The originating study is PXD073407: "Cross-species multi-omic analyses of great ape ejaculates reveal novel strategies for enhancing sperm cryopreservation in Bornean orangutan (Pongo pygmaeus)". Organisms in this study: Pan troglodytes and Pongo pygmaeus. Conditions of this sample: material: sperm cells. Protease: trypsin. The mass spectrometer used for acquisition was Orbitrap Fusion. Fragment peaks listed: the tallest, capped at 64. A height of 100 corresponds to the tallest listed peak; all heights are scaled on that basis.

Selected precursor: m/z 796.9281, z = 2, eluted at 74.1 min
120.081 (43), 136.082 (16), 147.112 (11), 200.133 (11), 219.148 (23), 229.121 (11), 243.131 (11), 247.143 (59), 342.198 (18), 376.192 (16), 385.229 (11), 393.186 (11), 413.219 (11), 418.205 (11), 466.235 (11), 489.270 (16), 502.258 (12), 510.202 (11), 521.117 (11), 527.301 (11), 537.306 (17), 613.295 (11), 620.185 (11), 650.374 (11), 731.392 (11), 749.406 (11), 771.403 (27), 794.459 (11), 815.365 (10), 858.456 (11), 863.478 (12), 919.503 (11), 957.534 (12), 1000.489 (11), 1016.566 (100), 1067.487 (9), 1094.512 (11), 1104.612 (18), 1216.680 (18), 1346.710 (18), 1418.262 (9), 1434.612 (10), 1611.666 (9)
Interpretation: no confident match
Precursor neutral mass: 1591.842 Da